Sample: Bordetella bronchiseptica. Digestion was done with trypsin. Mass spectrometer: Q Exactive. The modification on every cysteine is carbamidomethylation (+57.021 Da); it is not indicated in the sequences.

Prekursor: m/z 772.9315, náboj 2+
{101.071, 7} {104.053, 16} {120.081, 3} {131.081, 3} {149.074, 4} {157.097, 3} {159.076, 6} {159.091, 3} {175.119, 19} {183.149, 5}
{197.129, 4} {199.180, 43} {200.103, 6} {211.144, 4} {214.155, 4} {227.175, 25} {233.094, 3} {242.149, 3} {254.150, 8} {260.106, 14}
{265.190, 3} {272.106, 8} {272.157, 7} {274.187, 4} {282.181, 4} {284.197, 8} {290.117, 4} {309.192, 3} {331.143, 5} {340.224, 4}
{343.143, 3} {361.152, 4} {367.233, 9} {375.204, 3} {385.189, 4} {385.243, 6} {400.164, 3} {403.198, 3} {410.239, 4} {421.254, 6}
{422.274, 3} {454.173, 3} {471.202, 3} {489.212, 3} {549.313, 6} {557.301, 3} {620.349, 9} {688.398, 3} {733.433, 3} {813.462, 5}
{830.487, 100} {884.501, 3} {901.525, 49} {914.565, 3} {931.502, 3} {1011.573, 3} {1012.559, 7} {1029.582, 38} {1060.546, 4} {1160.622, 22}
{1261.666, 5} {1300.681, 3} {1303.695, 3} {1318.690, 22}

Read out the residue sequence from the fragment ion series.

The precursor at m/z 772.9315, charge 2+, has a neutral mass of 1543.848 Da.

The y-ion series, read from the C-terminus, with a start of 19.018 (water plus a proton):
y1 175.119: +156.101 = R
y2 274.187: +99.068 = V
y3 421.254: +147.067 = F
y4 549.313: +128.059 = Q
y5 620.349: +71.036 = A
y6 733.433: +113.084 = L/I
y7 830.487: +97.054 = P
y8 901.525: +71.038 = A
y9 1029.582: +128.057 = Q
y10 1160.622: +131.040 = M
y11 1261.666: +101.044 = T
y12 1318.690: +57.024 = G
Spacing between the final y ion and MH+: 226.17 = possibly L/I + L/I

b ladder from the N-terminus, baseline proton = 1.007:
b2 227.175: +226.168 = possibly L/I + L/I
b3 284.197: +57.022 = G
b4 385.243: +101.046 = T

Result: <gap 226.168>GTMQAPLAQFVR, incomplete where a mass is shown. Any L could be I.

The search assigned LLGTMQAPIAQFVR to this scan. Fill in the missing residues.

Gap 226.168 -> LL (226.168)
Calculated mass 1543.854 Da; observed 1543.848 Da.

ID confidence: 0.99
Fragment ions: 830.487 -> y7, 901.525 -> y8, 199.180 -> a2, 1029.582 -> y9, 227.175 -> b2, 1160.622 -> y10, 1318.690 -> y12, 175.119 -> y1, 104.053 -> imm(M), 260.106 -> int MQ, 367.233 -> b4-H2O, 620.349 -> y5, 284.197 -> b3, 272.106 -> int GTM-H2O, 1012.559 -> y9-NH3, 101.071 -> imm(Q), 549.313 -> y4, 159.076 -> int GT, 385.243 -> b4, 421.254 -> y3, 200.103 -> int QA, 183.149 -> int PI-CO, 1261.666 -> y11, 331.143 -> int MQA, 813.462 -> y7-NH3, 361.152 -> int TMQ, 274.187 -> y2, 410.239 -> int QAPI, 290.117 -> int GTM, 282.181 -> int API, 211.144 -> int PI, 733.433 -> y6, 233.094 -> int TM, 120.081 -> imm(F), 403.198 -> int LGTM, 131.081 -> int GT-CO, 375.204 -> int QFV, 1300.681 -> y12-H2O, 343.143 -> int TMQ-H2O, 884.501 -> y8-NH3